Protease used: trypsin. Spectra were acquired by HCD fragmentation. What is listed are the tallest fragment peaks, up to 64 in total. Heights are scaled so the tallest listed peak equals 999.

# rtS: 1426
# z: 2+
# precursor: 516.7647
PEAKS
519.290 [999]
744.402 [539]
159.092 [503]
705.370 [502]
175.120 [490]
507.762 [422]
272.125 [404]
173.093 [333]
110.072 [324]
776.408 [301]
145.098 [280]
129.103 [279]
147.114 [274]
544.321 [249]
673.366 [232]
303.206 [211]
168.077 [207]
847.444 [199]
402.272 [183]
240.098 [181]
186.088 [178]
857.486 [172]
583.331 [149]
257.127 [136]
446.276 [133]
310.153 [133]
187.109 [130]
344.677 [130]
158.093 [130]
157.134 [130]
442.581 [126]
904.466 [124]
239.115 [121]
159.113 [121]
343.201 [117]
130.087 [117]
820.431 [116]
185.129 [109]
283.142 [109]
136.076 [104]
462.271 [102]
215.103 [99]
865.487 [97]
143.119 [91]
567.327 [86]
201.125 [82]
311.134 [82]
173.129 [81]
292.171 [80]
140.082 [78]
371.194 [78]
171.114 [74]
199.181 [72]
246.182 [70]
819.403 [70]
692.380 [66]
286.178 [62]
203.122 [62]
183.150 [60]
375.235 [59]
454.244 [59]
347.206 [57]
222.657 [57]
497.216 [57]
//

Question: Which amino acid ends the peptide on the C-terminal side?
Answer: Residue: arginine (R).

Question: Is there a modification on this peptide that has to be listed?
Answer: Nope.

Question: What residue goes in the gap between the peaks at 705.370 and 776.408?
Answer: The gap comes to 71.038. The residue that fits is alanine (A), residue mass 71.037.

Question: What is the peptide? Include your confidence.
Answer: QGAAWGSSLR - 99%

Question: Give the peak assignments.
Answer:
519.290 → y5
159.092 → immonium W
705.370 → y6
175.120 → y1
507.762 → precursor-H2O^2+
776.408 → y7
168.077 → b2-H2O
847.444 → y8
240.098 → b3-NH3
186.088 → b2
257.127 → b3
310.153 → b4-H2O
344.677 → y6-NH3^2+
158.093 → a2
904.466 → y9
239.115 → b3-H2O
462.271 → y4
201.125 → int. SL
311.134 → b4-NH3
173.129 → int. SL-CO
375.235 → y3
497.216 → b5-NH3

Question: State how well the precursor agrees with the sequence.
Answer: With a calculated m/z of 516.7647, the error comes to 0.0 ppm.

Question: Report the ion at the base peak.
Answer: Identity of m/z 519.290: y5 - the last 5 residues (GSSLR), charge 1+.

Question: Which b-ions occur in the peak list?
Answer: b2 and b3.

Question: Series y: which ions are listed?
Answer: y1, y3, y4, y5, y6, y7, y8 and y9.